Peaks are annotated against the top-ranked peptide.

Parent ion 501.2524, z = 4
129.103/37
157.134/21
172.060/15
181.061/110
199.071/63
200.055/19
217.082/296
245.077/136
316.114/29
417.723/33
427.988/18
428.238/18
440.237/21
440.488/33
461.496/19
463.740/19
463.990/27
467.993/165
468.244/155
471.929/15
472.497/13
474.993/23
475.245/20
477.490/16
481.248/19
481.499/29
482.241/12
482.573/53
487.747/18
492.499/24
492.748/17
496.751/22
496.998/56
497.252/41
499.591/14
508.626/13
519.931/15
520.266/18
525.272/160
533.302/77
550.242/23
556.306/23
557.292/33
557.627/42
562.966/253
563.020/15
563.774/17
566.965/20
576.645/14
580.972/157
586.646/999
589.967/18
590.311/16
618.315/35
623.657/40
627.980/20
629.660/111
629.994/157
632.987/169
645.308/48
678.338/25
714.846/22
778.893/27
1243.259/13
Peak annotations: y5 at 550.242; y6 at 678.338; y7^2 at 417.723; y8^2 at 482.241; y9^2 at 563.774; y10^2 at 645.308; y11^3 at 482.573; y12^3 at 525.272; y13^3 at 562.966; y14^3 at 586.646; y14^4 at 440.237; y15^3 at 629.660; y15^4 at 472.497; b2 at 245.077; b3 at 316.114; b5 at 557.292; b8^2 at 520.266; y11-NH3^2 at 714.846; y12-NH3^2 at 778.893; a2 at 217.082; precursor-H2O^4 at 496.751; precursor-NH3^4 at 496.998; y14^4 13C at 440.488; precursor-NH3^4 13C at 497.252; y15^3 13C at 629.994
Assignment: DEALKRYYERKSARGC[+57.0215]
Estimated confidence: 99%
Could also be: -
Modifications: carbamidomethylation on C16
Elemental formula: C84H136N28O27S
Precursor error: -2.3 ppm
Matched intensity: 63%
Bonds covered: 11 of 15
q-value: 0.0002
Protein: Nuclear speckle splicing regulatory protein 1 (LOC113496540, A0A7E5VTX4)
Protein's organism: Trichoplusia ni
Measured neutral mass: 2000.980 Da

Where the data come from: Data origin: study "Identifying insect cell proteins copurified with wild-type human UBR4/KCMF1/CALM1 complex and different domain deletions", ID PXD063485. Source organism: Trichoplusia ni. Sample conditions: strain: High Five cells; material: purified recombinant human UBR4/KCMF1/CALM1 complex with copurified insect proteins; extract: HisTrap affinity and size-exclusion purification. The sample was digested using Asp-N. Instrument and fragmentation method: Orbitrap Exploris 480, HCD.